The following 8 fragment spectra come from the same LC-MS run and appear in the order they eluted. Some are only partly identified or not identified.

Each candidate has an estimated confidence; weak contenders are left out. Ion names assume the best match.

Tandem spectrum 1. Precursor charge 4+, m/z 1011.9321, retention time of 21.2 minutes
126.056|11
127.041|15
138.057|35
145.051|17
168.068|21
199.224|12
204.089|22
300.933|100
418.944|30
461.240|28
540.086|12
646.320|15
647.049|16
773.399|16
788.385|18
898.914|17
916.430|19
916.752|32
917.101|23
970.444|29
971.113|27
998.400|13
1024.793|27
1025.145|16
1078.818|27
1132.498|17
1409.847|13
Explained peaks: none made
Top candidate: unknown

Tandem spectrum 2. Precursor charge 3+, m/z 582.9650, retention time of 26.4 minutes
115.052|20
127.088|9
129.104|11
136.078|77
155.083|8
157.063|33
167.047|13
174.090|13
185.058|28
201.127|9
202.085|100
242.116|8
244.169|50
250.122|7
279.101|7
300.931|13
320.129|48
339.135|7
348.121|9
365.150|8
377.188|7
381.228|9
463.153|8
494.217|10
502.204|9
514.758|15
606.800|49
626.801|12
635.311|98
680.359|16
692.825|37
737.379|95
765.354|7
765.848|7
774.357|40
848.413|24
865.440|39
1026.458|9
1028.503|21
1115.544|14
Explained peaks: none made
Top candidate: none found

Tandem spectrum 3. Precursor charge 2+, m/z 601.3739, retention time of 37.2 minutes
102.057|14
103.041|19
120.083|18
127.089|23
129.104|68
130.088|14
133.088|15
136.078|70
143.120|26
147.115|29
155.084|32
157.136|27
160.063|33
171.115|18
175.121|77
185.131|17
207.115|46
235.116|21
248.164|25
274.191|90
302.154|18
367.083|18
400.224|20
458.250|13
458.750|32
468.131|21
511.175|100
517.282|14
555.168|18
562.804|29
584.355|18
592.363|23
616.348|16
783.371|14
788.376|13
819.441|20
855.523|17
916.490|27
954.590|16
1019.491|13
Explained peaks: none made
Top candidate: no peptide assigned

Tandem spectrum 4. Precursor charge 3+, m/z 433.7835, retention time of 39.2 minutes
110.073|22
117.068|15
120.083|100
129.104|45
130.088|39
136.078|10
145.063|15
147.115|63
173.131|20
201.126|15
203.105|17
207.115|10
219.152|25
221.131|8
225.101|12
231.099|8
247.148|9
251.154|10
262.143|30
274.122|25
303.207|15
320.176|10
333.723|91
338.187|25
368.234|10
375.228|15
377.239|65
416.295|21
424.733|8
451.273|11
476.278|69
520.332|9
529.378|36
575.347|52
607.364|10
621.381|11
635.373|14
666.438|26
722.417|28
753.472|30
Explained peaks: none made
Top candidate: unknown

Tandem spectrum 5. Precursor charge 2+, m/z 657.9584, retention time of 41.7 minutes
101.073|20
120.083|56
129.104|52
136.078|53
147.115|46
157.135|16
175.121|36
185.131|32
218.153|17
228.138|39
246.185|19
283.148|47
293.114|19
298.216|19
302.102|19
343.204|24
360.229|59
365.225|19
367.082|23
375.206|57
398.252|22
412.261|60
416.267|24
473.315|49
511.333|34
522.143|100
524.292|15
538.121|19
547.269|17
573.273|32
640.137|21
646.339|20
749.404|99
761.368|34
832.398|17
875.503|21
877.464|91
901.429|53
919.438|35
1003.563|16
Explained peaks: none made
Top candidate: unidentified

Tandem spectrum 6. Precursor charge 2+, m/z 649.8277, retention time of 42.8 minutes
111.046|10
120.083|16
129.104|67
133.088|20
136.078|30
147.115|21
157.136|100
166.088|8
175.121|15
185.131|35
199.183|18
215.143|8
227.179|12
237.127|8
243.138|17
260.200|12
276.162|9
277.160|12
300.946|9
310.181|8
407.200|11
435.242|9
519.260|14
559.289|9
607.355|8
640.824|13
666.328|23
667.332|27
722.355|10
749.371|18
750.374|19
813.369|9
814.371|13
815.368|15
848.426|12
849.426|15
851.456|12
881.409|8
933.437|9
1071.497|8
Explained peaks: y1 +K at 147.115 | y2 +L at 260.200 | y7 at 851.456 | precursor-H2O++ at 640.824 | immonium Y at 136.078
Top candidate: QM(ox)TADAIEYLK [0.50]; or something else [0.50]

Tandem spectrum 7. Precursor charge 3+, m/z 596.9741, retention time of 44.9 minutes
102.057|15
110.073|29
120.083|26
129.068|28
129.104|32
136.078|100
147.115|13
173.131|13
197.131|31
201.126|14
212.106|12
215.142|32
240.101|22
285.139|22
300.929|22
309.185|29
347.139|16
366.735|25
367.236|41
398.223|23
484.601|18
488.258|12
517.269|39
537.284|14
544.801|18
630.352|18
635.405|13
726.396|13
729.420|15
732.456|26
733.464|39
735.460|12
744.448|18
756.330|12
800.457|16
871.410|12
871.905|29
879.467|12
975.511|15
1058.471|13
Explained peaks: none made
Top candidate: not identified

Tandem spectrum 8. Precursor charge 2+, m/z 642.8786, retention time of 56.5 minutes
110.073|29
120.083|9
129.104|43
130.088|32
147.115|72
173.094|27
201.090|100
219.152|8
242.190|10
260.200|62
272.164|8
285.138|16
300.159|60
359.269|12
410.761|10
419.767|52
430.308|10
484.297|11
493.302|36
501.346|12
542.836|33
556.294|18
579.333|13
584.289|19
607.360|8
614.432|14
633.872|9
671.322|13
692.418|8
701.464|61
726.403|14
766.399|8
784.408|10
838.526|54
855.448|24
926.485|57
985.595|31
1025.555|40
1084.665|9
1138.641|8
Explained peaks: none made
Top candidate: unidentified

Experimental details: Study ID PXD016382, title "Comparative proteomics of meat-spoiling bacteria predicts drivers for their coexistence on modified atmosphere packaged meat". Conditions of this sample: material: bacterial cells; medium: meat simulation medium; time: exponential growth phase. enzyme=trypsin. Instrument and fragmentation method: Q Exactive HF-X, HCD.